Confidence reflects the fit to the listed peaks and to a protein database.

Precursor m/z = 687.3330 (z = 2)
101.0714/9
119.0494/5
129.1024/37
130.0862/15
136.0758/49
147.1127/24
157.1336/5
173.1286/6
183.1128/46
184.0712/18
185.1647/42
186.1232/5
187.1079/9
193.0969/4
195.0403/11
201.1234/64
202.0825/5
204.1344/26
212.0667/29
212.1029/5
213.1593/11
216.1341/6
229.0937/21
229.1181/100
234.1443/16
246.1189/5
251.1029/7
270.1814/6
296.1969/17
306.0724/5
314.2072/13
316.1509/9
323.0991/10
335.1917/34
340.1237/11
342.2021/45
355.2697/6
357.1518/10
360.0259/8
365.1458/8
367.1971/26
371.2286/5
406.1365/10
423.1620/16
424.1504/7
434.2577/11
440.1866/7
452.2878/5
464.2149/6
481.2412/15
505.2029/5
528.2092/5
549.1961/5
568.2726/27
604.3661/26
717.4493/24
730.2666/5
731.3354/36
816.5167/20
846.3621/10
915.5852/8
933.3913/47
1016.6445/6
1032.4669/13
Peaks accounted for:
y1 +K: 147.11
y2 +G: 204.13
y3 +Y: 367.20
y4 +N: 481.24
y5 +S: 568.27
y6 +Y: 731.34
y7 +D: 846.36
y8 +S: 933.39
y9 +V: 1032.47
b2 +LD: 229.12
b3 +I: 342.20
y1-18: 129.10
y1-17: 130.09
y2-18: 186.12
y2-17: 187.11
y4-17: 464.21
a2: 201.12
a3: 314.21
int. SN-18: 184.07
int. IV-28: 185.16
int. SN: 202.08
int. IV: 213.16
int. YS: 251.10
int. YSN: 365.15
int. YSNY: 528.21
Y immonium: 136.08
Likeliest peptide: LDIVSDYSNYGK
Assignment confidence: confident, 99%
Modified residues: none | Chemical formula: C61H92N14O22 | Precursor mass error: +0.3 ppm | Bond coverage: 10 of 11 | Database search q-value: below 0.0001 | Protein match: Cell wall-associated protease (wprA, A0A0B6AKP5) | Precursor neutral mass: 1372.651 Da | Order taken from the database: L1-D2
Probable co-eluting peptide: NNQTVVLGLVTSK/2 at m/z 686.89, with b2 229.09, y2 234.14, y3 335.19, b3 357.15, y4 434.26, y6 604.37, y7 717.45, y8 816.52, y9 915.59

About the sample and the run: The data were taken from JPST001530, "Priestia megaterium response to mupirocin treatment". The sample material stems from Priestia megaterium NBRC 15308 = ATCC 14581. Cleaved with trypsin. Acquisition instrument: Q Exactive.